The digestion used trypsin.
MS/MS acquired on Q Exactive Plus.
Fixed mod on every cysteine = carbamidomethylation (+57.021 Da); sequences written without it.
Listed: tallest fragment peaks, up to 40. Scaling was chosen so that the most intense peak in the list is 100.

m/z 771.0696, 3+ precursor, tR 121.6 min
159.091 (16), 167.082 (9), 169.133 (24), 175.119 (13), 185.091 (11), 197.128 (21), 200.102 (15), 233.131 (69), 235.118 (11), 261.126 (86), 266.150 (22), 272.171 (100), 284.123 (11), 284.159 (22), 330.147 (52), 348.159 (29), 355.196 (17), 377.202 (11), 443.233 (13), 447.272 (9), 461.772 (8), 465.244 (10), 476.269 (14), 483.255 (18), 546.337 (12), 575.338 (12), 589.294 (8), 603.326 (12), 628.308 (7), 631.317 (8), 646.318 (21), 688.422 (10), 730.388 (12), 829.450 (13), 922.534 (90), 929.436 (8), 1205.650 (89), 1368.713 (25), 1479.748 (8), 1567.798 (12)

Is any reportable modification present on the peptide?
Modified: yes (oxidation on M1).

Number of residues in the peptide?
Number of residues: 21.

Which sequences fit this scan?
M(ox)LSLPSVAQYPADPHLVVTEK, 99%

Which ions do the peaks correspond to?
int PS-H2O = 167.082; int PS = 185.091; b2-CH4SO = 197.128; int AQ = 200.102; a2 = 233.131; int PH = 235.118; b2 = 261.126; int PAD = 284.123; b3-CH4SO = 284.159; b3-H2O = 330.147; b3 = 348.159; int PSVA = 355.196; y3 = 377.202; b4-H2O = 443.233; int PHLV = 447.272; y8++ = 461.772; y4 = 476.269; int PSVAQ = 483.255; int PHLVV = 546.337; y5 = 575.338; y11++ = 603.326; int PADPHL = 631.317; int PSVAQY = 646.318; y6 = 688.422; y8 = 922.534; y11 = 1205.650; y12 = 1368.713; y13-NH3 = 1479.748; y14 = 1567.798

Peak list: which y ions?
y3, y4, y5, y6, y8, y11, y12 and y14.